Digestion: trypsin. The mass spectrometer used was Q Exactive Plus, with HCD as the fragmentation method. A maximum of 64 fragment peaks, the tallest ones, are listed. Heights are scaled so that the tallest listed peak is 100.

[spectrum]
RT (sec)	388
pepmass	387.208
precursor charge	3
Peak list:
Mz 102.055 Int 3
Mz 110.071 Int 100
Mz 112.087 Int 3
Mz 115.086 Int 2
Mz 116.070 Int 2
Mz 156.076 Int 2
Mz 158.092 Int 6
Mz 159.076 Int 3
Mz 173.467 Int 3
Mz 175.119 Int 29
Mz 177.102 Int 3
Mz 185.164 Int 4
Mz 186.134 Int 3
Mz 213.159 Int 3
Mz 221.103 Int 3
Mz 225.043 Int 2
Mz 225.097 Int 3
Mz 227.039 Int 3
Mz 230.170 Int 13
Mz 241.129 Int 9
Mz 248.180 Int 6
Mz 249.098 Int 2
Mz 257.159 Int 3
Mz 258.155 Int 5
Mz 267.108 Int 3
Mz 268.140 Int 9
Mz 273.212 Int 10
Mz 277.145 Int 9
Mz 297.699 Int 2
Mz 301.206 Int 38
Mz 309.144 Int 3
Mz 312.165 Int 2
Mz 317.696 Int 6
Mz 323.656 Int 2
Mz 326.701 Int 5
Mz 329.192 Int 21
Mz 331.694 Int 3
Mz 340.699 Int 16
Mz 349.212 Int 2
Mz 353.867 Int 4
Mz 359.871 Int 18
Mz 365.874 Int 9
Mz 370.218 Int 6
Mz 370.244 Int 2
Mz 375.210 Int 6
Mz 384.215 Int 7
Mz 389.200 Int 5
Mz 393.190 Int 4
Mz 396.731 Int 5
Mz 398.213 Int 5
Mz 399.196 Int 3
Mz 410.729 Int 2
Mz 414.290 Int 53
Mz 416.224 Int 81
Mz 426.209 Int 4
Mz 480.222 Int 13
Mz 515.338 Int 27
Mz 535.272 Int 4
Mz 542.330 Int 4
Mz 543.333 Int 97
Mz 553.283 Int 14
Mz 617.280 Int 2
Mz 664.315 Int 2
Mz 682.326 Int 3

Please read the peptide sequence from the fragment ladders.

The precursor sits at m/z 387.208 with charge 3+, so the neutral mass is 1158.602 Da.

y series read C-terminus first; origin at water plus a proton (19.018):
y1 175.119: +156.101 = R
y3 393.190: +218.071 = a gap that may be A + M(+15.99), or M + S (this step gives no order)
y4 480.222: +87.032 = S
y5 617.280: +137.058 = H
Taking the last y ion from MH+ leaves 542.33 = residues left unassigned

Beginning at a proton (1.007), read the b ions from the N-terminus:
b1 301.206: +300.199 = A with the terminal +229.16
b2 414.290: +113.084 = L/I
b3 543.333: +129.043 = E

The steps fix [TMT6plex]-ALEHS{218.071}R, where a mass stands for residues that they leave open. L = Leu or Ile.

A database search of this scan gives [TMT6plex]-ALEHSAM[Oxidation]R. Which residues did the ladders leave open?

AM[Oxidation] accounts for the 218.071 gap (calc. 218.073).
Whole peptide: calculated 1158.602 Da, measured 1158.602.

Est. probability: 99%
What each peak is:
102.06,imm(E)
110.07,imm(H)
112.09,imm(R-NH3)
158.09,y1-NH3
159.08,SA internal
175.12,y1
225.10,HS internal
230.17,whole tag
249.10,EH-H2O internal
258.16,y2-CH4SO
267.11,EH internal
273.21,a1
277.15,y5-CH4SO^2
301.21,b1
309.14,y5^2
329.19,y3-CH4SO
331.69,b4-H2O^2
340.70,b4^2
365.87,parent-CH4SO^3
375.21,b5-H2O^2
384.22,b5^2
393.19,y3
410.73,b6-H2O^2
414.29,b2
416.22,y4-CH4SO
480.22,y4
515.34,a3
543.33,b3
553.28,y5-CH4SO
617.28,y5
682.33,y6-CH4SO